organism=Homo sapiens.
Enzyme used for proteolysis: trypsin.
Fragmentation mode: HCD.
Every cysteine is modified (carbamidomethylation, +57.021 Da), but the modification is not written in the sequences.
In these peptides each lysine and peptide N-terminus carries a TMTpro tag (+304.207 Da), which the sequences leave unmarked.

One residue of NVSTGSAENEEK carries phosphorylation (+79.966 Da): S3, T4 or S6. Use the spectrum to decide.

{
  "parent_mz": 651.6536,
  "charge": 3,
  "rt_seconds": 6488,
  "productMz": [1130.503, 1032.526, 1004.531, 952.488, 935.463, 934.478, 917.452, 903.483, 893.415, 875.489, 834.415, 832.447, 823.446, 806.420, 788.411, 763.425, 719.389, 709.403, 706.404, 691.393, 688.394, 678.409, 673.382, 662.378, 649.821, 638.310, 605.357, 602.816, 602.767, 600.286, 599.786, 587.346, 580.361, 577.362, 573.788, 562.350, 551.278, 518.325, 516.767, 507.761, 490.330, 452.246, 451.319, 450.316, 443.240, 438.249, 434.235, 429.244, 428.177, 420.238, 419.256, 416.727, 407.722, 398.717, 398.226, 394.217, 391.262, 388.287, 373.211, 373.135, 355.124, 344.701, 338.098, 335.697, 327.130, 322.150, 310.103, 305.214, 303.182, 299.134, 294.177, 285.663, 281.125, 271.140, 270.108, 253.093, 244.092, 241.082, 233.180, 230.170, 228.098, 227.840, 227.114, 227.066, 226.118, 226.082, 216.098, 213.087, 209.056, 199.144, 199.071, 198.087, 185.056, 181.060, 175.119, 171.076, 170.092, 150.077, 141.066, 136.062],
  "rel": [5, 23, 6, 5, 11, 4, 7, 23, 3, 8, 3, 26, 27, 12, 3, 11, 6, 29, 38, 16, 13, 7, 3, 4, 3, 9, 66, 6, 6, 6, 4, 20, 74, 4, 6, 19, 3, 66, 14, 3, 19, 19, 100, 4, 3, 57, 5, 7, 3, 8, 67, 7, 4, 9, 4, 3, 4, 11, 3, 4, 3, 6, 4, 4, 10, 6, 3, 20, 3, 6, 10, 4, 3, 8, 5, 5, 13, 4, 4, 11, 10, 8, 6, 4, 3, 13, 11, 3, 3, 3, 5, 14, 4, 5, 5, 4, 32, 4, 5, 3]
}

So it is S6: NVSTGS(ph)AENEEK. Take b4 at 706.404 and b5 at 763.425: this evidence fits S6 and not T4. b3 at 605.357, b4 at 706.404 and b5 at 763.425 can be matched with the modification on S6, but not with it on S3.

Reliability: 98%
Interpreted peaks:
m/z 216.098: EN-CO internal
m/z 226.082: EN-H2O internal
m/z 244.092: EN internal
m/z 305.214: tag ion
m/z 355.124: ENE-H2O internal
m/z 373.135: ENE internal
m/z 391.262: a1
m/z 419.256: b1
m/z 451.319: y1
m/z 490.330: a2
m/z 518.325: b2
m/z 562.350: y2-H2O
m/z 577.362: a3
m/z 580.361: y2
m/z 587.346: b3-H2O
m/z 605.357: b3
m/z 678.409: a4
m/z 688.394: b4-H2O
m/z 691.393: y3-H2O
m/z 706.404: b4
m/z 709.403: y3
m/z 763.425: b5
m/z 806.420: y4-NH3
m/z 823.446: y4
m/z 832.447: b6-H3PO4
m/z 903.483: b7-H3PO4
m/z 934.478: y5-H2O
m/z 935.463: y5-NH3
m/z 952.488: y5
m/z 1032.526: b8-H3PO4
m/z 1130.503: b8